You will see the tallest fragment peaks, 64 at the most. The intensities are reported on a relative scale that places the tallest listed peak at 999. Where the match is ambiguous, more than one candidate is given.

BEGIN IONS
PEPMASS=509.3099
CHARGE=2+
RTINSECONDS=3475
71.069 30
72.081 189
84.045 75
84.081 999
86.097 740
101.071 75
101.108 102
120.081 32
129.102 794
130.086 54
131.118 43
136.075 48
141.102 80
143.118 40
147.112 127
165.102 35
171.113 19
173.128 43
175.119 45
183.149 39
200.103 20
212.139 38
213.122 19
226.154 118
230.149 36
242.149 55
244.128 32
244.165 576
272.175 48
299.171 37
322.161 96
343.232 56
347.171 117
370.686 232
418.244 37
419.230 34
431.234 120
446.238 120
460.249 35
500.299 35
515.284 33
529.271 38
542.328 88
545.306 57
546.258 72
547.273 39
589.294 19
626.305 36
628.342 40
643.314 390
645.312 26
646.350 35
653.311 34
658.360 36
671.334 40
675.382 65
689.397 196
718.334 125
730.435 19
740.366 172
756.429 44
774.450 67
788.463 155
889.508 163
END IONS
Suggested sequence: KTVFAQVPK - 99%
Modifications: none | Calculated monoisotopic mass: 1016.6019 Da | Mass error: +3.3 ppm | Bonds covered: 7 of 8 | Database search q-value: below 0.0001 | Order not fixed by the main ion series: A5-Q6
Fragment ions:
  72.081 imm(V)
  84.045 imm(Q-NH3)
  84.081 imm(K-NH3)
  101.071 imm(Q)
  101.108 a1
  120.081 imm(F)
  129.102 y1-H2O
  130.086 y1-NH3
  147.112 y1
  212.139 b2-H2O
  213.122 b2-NH3
  226.154 y2-H2O
  230.149 b2
  244.165 y2
  299.171 int(AQV)
  343.232 y3
  347.171 int(FAQ)
  419.230 int(TVFA)
  446.238 int(VFAQ)
  500.299 p-H2O++
  542.328 y5
  658.360 b6-NH3
  675.382 b6
  689.397 y6
  774.450 b7
  788.463 y7
  889.508 y8

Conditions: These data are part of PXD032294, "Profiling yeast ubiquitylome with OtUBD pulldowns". Source organism: Saccharomyces cerevisiae. Sample details: material: whole cell lysate, affinity pulldown eluate; medium: YPD; time: mid-exponential phase. The protein sample was treated with trypsin for digestion. Instrument for these spectra: Q Exactive.